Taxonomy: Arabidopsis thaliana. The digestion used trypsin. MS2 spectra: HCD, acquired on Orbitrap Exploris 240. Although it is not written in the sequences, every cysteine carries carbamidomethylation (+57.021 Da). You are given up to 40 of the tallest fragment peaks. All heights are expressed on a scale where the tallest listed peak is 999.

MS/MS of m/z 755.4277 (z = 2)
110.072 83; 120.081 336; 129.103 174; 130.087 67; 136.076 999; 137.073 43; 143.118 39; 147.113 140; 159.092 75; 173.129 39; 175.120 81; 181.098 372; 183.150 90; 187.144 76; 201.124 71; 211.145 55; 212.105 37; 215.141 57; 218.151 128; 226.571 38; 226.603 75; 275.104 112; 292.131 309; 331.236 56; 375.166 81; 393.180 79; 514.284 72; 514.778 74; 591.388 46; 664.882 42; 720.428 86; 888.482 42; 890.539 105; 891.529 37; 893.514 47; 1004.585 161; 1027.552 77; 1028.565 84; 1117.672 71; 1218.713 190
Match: YQTLNGIEFLLAK
Confidence: 99%
PTMs: none; Monoisotopic mass: 1508.8239 Da; Error: +11.2 ppm; Intensity explained: 70%; Cleavages seen: 9 of 12; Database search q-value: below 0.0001
Peaks accounted for: 136.076 [imm(Y)] | 120.081 [imm(F)] | 292.131 [b2] | 1218.713 [y11] | 129.103 [y1-H2O] | 1004.585 [y9] | 147.113 [y1] | 218.151 [y2] | 275.104 [b2-NH3] | 890.539 [y8] | 720.428 [y6] | 375.166 [b3-H2O] | 393.180 [b3] | 187.144 [int TL-CO] | 1117.672 [y10] | 201.124 [y2-NH3] | 130.087 [y1-NH3] | 215.141 [int TL] | 331.236 [y3] | 591.388 [y5] | 664.882 [y12-H2O++]